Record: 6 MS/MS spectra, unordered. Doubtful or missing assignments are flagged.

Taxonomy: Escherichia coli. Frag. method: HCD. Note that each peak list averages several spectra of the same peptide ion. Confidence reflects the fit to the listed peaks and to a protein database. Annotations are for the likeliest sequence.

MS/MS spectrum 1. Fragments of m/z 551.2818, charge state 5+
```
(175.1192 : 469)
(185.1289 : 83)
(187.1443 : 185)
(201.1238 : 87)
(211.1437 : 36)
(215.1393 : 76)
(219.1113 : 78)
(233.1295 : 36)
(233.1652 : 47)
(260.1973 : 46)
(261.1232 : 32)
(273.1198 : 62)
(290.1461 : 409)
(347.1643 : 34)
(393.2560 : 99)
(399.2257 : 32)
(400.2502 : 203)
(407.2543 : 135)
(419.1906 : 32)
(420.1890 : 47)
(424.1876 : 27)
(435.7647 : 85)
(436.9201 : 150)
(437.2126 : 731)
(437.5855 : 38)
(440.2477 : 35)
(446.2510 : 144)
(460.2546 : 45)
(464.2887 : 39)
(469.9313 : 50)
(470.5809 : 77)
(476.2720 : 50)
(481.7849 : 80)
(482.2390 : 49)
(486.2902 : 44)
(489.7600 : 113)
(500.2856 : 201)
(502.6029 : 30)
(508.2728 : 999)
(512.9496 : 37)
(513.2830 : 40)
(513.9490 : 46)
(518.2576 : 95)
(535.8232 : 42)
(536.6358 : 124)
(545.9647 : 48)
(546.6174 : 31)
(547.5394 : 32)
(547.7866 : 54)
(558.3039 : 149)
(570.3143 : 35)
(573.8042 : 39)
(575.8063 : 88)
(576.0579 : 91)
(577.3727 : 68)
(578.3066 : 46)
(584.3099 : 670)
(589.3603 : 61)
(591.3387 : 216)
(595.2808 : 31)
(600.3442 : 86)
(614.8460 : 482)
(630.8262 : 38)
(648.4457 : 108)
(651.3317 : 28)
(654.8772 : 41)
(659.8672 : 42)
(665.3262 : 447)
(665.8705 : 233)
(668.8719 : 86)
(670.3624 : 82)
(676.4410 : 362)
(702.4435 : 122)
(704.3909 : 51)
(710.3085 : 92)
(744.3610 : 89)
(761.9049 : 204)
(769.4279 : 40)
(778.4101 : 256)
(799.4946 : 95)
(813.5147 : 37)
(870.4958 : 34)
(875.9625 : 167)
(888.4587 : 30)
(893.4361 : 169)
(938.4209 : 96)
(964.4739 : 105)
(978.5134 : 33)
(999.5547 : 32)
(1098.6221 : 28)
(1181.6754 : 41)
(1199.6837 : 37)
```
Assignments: 175.1192 = y1, 290.1461 = y2, 437.2126 = y3, 219.1113 = y3++, 665.3262 = y5, 778.4101 = y6, 893.4361 = y7, 964.4739 = y8, 651.3317 = y11++, 744.3610 = y13++, 273.1198 = y2-NH3, 420.1890 = y3-NH3, 446.2510 = int(KIGM(ox))
Plausible peptides:
1) MEKIGM(ox)PLLVHGEVTHADIDIFDR	about even, 50%
2) M(ox)EKIGMPLLVHGEVTHADIDIFDR	less likely, 35%

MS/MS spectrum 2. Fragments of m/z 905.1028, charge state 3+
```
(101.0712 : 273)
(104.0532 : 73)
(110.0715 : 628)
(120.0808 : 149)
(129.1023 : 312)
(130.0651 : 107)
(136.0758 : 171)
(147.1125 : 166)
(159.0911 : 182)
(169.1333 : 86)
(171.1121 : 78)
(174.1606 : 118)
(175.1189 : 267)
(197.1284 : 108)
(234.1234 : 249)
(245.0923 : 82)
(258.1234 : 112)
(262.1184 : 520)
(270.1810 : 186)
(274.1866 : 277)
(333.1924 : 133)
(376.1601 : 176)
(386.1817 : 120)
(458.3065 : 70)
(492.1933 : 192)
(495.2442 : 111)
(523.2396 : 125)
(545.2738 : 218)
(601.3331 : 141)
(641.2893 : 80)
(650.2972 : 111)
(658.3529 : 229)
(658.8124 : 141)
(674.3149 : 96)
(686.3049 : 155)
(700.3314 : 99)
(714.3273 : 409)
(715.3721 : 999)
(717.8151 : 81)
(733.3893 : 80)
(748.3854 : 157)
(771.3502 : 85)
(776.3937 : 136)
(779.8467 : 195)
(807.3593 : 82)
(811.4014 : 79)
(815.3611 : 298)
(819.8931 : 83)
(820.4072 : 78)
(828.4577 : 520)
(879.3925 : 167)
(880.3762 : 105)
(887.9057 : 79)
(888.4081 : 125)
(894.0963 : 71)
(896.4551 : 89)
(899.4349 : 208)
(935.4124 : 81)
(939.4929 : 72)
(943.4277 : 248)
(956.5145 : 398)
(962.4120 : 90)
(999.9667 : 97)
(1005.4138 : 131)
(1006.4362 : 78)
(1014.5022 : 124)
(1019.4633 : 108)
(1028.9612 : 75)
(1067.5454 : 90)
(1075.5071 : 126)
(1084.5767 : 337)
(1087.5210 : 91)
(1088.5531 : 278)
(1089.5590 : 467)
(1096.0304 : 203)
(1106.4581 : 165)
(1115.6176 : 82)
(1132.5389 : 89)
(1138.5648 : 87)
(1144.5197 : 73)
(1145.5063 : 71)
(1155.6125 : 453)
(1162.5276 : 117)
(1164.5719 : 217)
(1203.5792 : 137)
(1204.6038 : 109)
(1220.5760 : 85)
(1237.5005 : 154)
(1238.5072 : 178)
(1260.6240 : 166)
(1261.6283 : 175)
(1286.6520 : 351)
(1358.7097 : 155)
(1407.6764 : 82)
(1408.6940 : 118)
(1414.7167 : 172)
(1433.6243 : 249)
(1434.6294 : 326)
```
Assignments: 175.1189 = y1, 274.1866 = y2, 601.3331 = y5, 658.3529 = y6, 715.3721 = y7, 828.4577 = y8, 956.5145 = y9, 1084.5767 = y10, 1155.6125 = y11, 1286.6520 = y12, 1414.7167 = y13, 776.3937 = y14++, 819.8931 = y15++, 1014.5022 = y18++, 1096.0304 = y19++, 1164.5719 = y20++, 258.1234 = b2, 386.1817 = b3, 523.2396 = b4, 686.3049 = b5, 962.4120 = b7, 1075.5071 = b8, 1162.5276 = b9, 650.2972 = b10++, 714.3273 = b11++, 779.8467 = b12++, 879.3925 = b14++, 943.4277 = b15++, 999.9667 = b16++, 1220.5760 = b21++, 939.4929 = y9-NH3, 1067.5454 = y10-NH3, 1087.5210 = y19-NH3++, 1144.5197 = b9-H2O, 1145.5063 = b9-NH3, 641.2893 = b10-H2O++, 1019.4633 = b17-H2O++, 495.2442 = a4, 899.4349 = precursor-NH3+++, 171.1121 = int(LG), 101.0712 = immonium Q, 104.0532 = immonium M, 110.0715 = immonium H, 120.0808 = immonium F, 136.0758 = immonium Y, 159.0911 = immonium W, 820.4072 = y15++ isotope
Plausible peptides:
1) WAQHYEFLSHQMAQQLGGPTEVR	almost certain, 99%
Bond coverage: 18 of 22
Residues the ladder does not order: W1-A2, E6-F7, P19-E21

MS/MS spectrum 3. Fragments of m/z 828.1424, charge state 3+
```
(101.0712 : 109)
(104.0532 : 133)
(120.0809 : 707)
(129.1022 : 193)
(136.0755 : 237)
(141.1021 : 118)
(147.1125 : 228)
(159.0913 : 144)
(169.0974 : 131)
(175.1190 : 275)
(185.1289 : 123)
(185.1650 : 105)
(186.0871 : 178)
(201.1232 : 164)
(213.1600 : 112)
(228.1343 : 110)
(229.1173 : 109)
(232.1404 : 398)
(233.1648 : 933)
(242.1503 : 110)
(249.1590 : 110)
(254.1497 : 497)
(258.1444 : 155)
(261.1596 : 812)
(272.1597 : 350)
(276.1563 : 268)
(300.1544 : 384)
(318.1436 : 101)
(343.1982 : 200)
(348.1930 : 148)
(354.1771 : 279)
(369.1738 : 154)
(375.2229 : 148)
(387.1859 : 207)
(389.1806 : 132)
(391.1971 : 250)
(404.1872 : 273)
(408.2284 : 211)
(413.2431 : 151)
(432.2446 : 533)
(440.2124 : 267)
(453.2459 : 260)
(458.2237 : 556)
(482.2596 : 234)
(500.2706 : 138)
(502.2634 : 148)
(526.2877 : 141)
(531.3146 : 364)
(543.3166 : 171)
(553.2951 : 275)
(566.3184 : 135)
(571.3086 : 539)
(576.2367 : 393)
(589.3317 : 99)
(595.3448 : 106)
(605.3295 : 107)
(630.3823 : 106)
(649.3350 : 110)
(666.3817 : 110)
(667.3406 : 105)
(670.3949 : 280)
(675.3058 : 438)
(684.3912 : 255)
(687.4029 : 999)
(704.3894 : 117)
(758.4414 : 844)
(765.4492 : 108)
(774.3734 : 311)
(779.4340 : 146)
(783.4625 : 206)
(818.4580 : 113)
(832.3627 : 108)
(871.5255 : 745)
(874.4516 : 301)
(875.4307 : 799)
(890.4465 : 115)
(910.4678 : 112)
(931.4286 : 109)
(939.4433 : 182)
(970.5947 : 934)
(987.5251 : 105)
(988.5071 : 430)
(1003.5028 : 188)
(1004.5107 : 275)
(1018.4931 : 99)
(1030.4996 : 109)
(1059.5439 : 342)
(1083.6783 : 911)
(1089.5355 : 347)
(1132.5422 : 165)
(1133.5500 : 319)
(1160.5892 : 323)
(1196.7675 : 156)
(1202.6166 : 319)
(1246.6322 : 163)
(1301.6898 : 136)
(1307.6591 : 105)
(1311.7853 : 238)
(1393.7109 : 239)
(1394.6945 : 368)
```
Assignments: 147.1125 = y1, 276.1563 = y2, 375.2229 = y3, 432.2446 = y4, 531.3146 = y5, 630.3823 = y6, 687.4029 = y7, 758.4414 = y8, 871.5255 = y9, 970.5947 = y10, 1083.6783 = y11, 1196.7675 = y12, 1311.7853 = y13, 300.1544 = b2, 987.5251 = b9, 129.1022 = y1-H2O, 258.1444 = y2-H2O, 783.4625 = y16-NH3++, 272.1597 = a2, 228.1343 = int(AGV), 242.1503 = int(LAG), 343.1982 = int(ASLA), 387.1859 = int(SLAD), 413.2431 = int(LADI), 101.0712 = immonium Q
Plausible peptides:
1) (cm)-IQKESGKASLADIIVLAGVVGVEK	almost certain, 99%
Bond coverage: 15 of 23
Residues the ladder does not order: I1-Q2, K3-S9, L10-A11

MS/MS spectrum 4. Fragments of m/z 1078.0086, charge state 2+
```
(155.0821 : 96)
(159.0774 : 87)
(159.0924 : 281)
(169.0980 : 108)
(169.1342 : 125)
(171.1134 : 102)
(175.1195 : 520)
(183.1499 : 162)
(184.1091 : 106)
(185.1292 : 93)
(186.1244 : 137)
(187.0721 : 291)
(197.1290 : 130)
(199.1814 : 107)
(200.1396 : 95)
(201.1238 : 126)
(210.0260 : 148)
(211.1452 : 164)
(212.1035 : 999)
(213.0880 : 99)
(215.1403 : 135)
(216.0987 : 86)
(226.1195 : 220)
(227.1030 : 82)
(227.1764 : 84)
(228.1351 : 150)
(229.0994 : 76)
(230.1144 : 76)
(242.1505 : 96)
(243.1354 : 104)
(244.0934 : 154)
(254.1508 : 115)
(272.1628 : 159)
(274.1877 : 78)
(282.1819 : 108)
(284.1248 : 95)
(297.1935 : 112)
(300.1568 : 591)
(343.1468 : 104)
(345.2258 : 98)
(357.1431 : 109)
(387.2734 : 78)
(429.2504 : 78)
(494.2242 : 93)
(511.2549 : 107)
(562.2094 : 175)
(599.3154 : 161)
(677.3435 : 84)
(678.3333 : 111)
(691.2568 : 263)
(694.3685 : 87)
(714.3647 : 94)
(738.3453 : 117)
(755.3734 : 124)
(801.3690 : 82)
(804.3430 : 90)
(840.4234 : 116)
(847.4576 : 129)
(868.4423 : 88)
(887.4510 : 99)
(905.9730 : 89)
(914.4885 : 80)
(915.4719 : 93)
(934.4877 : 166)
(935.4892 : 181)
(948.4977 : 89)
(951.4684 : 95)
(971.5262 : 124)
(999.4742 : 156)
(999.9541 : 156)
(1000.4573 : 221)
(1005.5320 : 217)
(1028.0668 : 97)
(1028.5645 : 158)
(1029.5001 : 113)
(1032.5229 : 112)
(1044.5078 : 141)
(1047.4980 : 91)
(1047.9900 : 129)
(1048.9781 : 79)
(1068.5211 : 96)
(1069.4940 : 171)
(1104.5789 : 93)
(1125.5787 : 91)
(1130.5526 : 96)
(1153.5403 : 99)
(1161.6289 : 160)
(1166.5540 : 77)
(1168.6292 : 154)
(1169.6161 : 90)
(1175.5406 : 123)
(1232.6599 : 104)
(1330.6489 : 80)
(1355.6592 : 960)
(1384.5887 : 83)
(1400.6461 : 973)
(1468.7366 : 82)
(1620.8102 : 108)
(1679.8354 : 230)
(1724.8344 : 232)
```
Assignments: 175.1195 = y1, 274.1877 = y2, 345.2258 = y3, 1175.5406 = y9, 1400.6461 = y11, 1724.8344 = y14, 187.0721 = b2, 300.1568 = b3, 755.3734 = b7, 738.3453 = b7-NH3, 159.0774 = a2, 272.1628 = a3, 1069.4940 = precursor-NH3++, 343.1468 = int(MPN), 159.0924 = immonium W
Plausible peptides:
1) GEIMPNIPQMSAFW(no2)YAVR	almost certain, 99%
Bond coverage: 8 of 17
Residues the ladder does not order: G1-E2, P5-I7, P8-Q9, M10-Y15

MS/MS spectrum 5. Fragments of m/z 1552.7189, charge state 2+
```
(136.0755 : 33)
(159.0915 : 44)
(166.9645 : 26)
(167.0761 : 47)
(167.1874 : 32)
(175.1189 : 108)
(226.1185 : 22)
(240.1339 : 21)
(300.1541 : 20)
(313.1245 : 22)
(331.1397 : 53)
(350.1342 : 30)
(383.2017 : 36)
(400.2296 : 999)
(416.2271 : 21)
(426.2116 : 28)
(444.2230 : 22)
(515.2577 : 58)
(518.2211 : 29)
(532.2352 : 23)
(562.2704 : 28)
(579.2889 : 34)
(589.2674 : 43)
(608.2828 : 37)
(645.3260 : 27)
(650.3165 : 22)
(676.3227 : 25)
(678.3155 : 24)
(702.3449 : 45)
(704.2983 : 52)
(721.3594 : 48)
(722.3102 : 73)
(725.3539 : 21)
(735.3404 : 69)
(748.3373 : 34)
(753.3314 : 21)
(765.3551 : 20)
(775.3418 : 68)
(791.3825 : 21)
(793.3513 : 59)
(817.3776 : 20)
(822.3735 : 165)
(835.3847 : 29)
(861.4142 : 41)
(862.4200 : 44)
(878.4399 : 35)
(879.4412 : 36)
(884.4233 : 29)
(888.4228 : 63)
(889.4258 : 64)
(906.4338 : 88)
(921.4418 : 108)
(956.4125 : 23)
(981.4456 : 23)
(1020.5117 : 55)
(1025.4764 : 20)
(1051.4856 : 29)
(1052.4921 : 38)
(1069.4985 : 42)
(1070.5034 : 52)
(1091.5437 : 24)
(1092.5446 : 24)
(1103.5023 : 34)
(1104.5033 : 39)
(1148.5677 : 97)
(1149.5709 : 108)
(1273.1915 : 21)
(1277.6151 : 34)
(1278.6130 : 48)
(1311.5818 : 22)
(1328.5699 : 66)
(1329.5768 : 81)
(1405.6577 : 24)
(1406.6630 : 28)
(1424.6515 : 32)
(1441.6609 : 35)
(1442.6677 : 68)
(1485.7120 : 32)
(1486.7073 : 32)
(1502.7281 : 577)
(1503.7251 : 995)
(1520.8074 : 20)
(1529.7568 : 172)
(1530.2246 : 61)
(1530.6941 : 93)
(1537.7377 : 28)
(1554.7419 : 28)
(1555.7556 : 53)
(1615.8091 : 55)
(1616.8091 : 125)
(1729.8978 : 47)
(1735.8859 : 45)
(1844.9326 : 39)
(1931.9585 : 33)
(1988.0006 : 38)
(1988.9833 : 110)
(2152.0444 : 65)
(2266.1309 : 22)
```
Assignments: 175.1189 = y1, 400.2296 = y3, 515.2577 = y4, 678.3155 = y5, 735.3404 = y6, 822.3735 = y7, 921.4418 = y8, 331.1397 = b3, 444.2230 = b4, 722.3102 = b6, 793.3513 = b7, 906.4338 = b8, 1069.4985 = b9, 1328.5699 = b12, 1441.6609 = b13, 1554.7419 = b14, 383.2017 = y3-NH3, 1486.7073 = y14-CH4SO, 981.4456 = y18-NH3++, 426.2116 = b4-H2O, 704.2983 = b6-H2O, 775.3418 = b7-H2O, 888.4228 = b8-H2O, 1051.4856 = b9-H2O, 416.2271 = a4, 765.3551 = a7, 878.4399 = a8, 300.1541 = int(DAL), 350.1342 = int(YDA), 136.0755 = immonium Y, 159.0915 = immonium W, 879.4412 = a8 isotope, 889.4258 = b8-H2O isotope, 1052.4921 = b9-H2O isotope, 1070.5034 = b9 isotope, 1329.5768 = b12 isotope
Plausible peptides:
1) WGSLYDALYGSDIIPQEGAM(ox)VSGYDPQR	almost certain, 98%
Bond coverage: 16 of 27
Residues the ladder does not order: W1-S3, Y5-D6, G10-D12, P15-M20, P26-Q27

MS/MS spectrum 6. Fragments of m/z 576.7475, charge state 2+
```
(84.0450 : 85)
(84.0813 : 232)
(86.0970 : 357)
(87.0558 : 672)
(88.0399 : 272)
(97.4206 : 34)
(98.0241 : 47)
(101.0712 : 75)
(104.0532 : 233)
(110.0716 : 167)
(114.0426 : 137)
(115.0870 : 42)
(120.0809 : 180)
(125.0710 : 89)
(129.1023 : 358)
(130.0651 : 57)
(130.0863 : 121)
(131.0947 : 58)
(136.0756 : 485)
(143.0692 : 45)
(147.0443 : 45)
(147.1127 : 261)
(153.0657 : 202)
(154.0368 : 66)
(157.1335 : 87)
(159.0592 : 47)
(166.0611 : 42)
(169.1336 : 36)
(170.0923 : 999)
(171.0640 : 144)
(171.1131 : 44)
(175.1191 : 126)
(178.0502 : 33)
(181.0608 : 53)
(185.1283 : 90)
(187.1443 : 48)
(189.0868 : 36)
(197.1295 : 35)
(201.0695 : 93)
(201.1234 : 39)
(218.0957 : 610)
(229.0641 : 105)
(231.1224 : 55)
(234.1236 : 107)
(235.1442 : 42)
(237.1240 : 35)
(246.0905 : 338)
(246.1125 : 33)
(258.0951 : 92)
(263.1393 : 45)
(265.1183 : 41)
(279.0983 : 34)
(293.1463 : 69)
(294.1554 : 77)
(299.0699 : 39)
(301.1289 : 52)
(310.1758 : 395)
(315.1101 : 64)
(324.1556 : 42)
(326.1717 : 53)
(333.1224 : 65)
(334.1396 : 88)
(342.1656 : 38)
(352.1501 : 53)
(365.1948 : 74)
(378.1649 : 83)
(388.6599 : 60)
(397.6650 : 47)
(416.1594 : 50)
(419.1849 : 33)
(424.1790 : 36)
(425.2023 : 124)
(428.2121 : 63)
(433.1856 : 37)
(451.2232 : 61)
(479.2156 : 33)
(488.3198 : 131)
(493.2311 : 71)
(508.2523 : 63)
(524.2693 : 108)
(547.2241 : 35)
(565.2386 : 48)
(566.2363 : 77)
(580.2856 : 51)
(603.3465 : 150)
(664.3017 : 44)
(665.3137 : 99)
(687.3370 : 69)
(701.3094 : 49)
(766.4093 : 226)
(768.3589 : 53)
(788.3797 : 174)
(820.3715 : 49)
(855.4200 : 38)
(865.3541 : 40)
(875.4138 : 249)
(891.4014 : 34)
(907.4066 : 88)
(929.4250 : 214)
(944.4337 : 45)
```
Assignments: 147.1127 = y1, 310.1758 = y2, 425.2023 = y3, 524.2693 = y4, 820.3715 = y6, 907.4066 = y7, 246.0905 = b2, 333.1224 = b3, 129.1023 = y1-H2O, 130.0863 = y1-NH3, 293.1463 = y2-NH3, 701.3094 = y5-H2O, 229.0641 = b2-NH3, 315.1101 = b3-H2O, 416.1594 = b4-H2O, 87.0558 = a1, 218.0957 = a2, 378.1649 = int(VDY), 84.0813 = immonium K-NH3, 88.0399 = immonium D, 104.0532 = immonium M, 136.0756 = immonium Y
Plausible peptides:
1) NMSTY(diox)VDYK	almost certain, 99%
Bond coverage: 6 of 8
Residues the ladder does not order: N1-M2, T4-Y5